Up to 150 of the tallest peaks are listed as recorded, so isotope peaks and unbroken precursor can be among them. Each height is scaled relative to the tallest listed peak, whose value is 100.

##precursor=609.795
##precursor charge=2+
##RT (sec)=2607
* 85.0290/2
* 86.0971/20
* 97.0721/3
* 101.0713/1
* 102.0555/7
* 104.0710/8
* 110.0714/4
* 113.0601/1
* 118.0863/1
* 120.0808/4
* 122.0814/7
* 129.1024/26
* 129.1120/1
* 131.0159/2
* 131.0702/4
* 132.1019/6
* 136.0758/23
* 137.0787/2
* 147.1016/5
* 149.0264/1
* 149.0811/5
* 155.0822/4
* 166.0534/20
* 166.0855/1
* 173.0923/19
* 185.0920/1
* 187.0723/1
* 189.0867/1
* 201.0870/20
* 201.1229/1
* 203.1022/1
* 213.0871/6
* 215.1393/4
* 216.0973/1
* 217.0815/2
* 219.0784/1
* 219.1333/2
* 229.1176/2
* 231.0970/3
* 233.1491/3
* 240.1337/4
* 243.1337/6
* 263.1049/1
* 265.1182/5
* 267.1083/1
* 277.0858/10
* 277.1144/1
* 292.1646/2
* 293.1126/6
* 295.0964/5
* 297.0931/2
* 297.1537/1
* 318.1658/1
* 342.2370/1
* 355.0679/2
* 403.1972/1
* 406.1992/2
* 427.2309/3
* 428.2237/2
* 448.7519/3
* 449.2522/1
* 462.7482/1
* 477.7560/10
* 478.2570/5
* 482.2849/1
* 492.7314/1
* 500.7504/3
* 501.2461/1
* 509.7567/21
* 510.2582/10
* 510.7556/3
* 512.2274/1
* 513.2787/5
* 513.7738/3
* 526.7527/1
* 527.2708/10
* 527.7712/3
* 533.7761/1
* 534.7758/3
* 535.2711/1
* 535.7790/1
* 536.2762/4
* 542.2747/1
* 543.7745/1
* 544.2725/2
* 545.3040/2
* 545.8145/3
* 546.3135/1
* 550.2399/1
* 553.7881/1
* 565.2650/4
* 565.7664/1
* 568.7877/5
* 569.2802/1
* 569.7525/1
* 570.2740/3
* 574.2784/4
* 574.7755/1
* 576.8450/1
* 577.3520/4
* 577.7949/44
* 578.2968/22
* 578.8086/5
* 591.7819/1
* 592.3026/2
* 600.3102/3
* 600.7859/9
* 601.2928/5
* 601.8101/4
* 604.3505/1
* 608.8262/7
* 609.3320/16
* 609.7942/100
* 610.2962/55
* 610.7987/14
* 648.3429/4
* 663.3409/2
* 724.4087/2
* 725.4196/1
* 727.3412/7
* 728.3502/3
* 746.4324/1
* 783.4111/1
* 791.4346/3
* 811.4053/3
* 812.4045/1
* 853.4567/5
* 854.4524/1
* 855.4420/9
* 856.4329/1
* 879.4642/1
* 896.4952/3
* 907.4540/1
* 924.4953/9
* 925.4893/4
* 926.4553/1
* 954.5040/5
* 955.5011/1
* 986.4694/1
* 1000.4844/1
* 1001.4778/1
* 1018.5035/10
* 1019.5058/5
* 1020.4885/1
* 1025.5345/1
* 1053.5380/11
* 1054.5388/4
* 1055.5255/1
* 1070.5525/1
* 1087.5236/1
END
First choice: AEYKRYLEM[Oxidation]
Probability: 0.99
Other possibilities: none
Modified residues: oxidation on M9
Molecular formula: C54H83N13O17S
Explained intensity: 69%
Bonds covered: 8 of 8
Organism: Homo sapiens
Order not shown by the fragments: none
Annotated peaks: 86.0971 Imm-L/I, 102.0555 Imm-E, 129.1120 Imm-R, 136.0758 Imm-Y, 137.0787 Imm-Y+i, 166.0534 y1, 173.0923 a2, 201.0870 b2, 215.1393 LE-CO internal, 231.0970 y2-CH4SO, 243.1337 LE internal, 265.1182 EY-CO internal, 277.0858 y2-H2O, 292.1646 YK internal, 293.1126 EY internal, 295.0964 y2, 406.1992 YLE internal, 428.2237 y6²⁺, 462.7482 b7²⁺, 477.7560 y7-CH4SO²⁺, 478.2570 y7-CH4SO²⁺+i, 500.7504 y7-H2O²⁺, 509.7567 y7²⁺, 510.2582 y7²⁺+i, 510.7556 y7²⁺+2i, 527.2708 b8²⁺, 527.7712 b8²⁺+i, 542.2747 y8-CH4SO²⁺, 565.2650 y8-H2O²⁺, 565.7664 y8-H2O²⁺+i, 574.2784 y8²⁺, 574.7755 y8²⁺+i, 577.7949 precursor-CH4SO²⁺, 578.2968 precursor-CH4SO²⁺+i, 600.7859 precursor-H2O²⁺, 601.2928 precursor-H2O²⁺+i, 609.7942 precursor²⁺, 610.2962 precursor²⁺+i, 610.7987 precursor²⁺+2i, 648.3429 b5, 727.3412 y5, 728.3502 y5+i, 783.4111 a6, 811.4053 b6, 812.4045 b6+i, 855.4420 y6, 896.4952 a7, 924.4953 b7, 954.5040 y7-CH4SO, 955.5011 y7-CH4SO+i, 1000.4844 y7-H2O, 1018.5035 y7, 1019.5058 y7+i, 1053.5380 b8, 1054.5388 b8+i

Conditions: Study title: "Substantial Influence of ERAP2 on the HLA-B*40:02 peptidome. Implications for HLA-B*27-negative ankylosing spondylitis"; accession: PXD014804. Sample species: Homo sapiens. Conditions of this sample: strain: HMy2.C1R transfected with HLA-B*40:02; material: B lymphoblastoid cells; extract: HLA class I-bound peptides (W6/32 immunoaffinity, acid elution). These peptides were analyzed without prior protease digestion. Fragmentation by HCD; spectra measured on Q Exactive.